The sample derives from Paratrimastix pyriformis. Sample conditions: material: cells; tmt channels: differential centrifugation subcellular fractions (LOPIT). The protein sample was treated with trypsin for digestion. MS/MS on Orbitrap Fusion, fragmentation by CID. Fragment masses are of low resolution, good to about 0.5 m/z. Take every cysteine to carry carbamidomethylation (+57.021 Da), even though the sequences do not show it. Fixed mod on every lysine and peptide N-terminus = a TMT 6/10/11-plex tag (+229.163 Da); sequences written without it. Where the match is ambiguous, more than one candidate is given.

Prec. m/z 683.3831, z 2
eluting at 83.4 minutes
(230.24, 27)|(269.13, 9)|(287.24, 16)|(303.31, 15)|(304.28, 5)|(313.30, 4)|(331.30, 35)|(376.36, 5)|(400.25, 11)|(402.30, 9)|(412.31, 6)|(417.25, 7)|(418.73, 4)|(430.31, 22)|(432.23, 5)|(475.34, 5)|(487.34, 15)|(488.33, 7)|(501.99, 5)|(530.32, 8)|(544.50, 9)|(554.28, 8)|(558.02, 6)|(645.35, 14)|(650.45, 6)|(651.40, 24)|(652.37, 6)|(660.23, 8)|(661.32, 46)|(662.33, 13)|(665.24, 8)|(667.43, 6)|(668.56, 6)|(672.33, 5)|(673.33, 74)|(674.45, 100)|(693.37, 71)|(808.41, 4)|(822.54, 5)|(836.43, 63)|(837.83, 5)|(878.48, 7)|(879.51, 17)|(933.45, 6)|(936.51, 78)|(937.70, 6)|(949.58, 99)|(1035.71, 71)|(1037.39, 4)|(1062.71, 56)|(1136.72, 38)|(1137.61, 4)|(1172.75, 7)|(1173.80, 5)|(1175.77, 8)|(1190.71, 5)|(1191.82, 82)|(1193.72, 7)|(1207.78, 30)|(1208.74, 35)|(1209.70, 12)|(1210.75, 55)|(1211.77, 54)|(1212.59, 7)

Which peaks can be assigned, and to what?
417.25 y(3) +IER, 530.32 y(4) +L, 693.37 y(5) +Y, 822.54 y(6) +E, 879.51 y(7) +G, 936.51 y(8) +G, 1035.71 y(9) +V, 331.30 b(1) +T, 430.31 b(2) +V, 487.34 b(3) +G, 544.50 b(4) +G, 673.33 b(5) +E, 836.43 b(6) +Y, 949.58 b(7) +L, 1062.71 b(8) +I, 1191.82 b(9) +E, 287.24 y(2)-NH3, 400.25 y(3)-NH3, 412.31 b(2)-H2O, 303.31 a(1), 402.30 a(2), 645.35 a(5), 674.45 precursor-H2O++, 937.70 y(8) M+1

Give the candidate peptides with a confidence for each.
{"TVGGEYLIER": 0.99}

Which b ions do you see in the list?
b1, b2, b3, b4, b5, b6, b7, b8 and b9.

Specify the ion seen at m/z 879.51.
m/z 879.51 is labelled y(7), which refers to the last 7 residues (GEYLIER), charge 1+.